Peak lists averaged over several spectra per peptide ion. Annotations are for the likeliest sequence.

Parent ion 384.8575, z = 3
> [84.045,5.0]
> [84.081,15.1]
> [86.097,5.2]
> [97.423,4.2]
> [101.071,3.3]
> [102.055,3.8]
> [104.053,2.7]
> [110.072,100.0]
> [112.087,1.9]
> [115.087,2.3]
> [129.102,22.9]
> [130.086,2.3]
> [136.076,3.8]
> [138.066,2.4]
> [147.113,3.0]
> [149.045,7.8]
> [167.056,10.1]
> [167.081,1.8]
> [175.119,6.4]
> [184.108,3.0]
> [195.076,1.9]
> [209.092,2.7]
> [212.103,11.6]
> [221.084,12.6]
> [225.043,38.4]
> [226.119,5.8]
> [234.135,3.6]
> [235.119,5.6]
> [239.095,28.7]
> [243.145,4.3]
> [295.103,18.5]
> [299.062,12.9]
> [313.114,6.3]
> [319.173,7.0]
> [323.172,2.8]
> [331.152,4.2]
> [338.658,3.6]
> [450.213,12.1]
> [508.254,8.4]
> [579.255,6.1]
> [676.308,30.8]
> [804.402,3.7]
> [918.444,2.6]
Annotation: {"84.045": "immonium E-18", "84.081": "immonium K-17", "102.055": "immonium E", "104.053": "immonium M", "110.072": "immonium H", "112.087": "immonium R-17", "175.119": "y(1)", "184.108": "internal-PN-28", "212.103": "internal-PN", "235.119": "b(2)", "243.145": "internal-NK", "319.173": "y(3)", "331.152": "b(3)-18", "338.658": "y(6)^2", "450.213": "y(4)", "508.254": "y(9)^2", "579.255": "y(5)", "676.308": "y(6)", "804.402": "y(7)", "918.444": "y(8)"}
Sequences that fit:
#1 HPNKPEMGSR, 0.99
Formula: C47H77N17O15S
Theoretical neutral mass: 1151.5506 Da
Source protein: Glutamine--tRNA ligase (glnS, P00962)
Location: 369-378
Species: Escherichia coli
Order not fixed by the main ion series: G8-S9

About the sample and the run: Source organism: Escherichia coli. Method used for fragmentation: HCD.